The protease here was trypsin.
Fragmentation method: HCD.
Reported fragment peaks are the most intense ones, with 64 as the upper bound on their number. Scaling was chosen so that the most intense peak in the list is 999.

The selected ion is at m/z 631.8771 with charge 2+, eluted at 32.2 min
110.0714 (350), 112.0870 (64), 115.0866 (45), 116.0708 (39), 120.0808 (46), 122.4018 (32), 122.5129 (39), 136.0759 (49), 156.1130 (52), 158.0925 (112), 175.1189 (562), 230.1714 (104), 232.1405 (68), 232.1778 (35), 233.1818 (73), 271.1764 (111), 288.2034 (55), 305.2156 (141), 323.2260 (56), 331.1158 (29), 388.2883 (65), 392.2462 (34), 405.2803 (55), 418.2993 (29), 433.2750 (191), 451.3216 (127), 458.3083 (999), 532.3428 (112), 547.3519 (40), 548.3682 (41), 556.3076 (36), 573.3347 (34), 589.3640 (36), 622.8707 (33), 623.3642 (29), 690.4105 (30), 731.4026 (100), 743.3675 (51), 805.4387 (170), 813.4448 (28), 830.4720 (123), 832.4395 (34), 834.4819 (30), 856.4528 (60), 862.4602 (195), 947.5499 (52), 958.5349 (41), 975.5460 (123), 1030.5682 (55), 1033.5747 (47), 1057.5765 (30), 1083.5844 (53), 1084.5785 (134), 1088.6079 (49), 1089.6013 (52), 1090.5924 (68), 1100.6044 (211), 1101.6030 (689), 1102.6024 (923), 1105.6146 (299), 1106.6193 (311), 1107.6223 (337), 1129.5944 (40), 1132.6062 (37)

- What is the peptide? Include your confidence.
  (tmtpro)-QVGTDGLLR
Est. probability: 99%
Close rivals: nothing close

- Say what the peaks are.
  y1 at 175.12 | y2 at 288.20 | y4 at 458.31 | y5 at 573.33 | y7 at 731.40 | y8 at 830.47 | b1 at 433.28 | b2 at 532.34 | b3 at 589.36 | b4 at 690.41 | b5 at 805.44 | b6 at 862.46 | b7 at 975.55 | y1-NH3 at 158.09 | y2-NH3 at 271.18 | y5-NH3 at 556.31 | y8-NH3 at 813.44 | a1 at 405.28 | a7 at 947.55 | p-H2O^2 at 622.87 | p-NH3^2 at 623.36 | immonium R-NH3 at 112.09 | cleaved tag at 305.22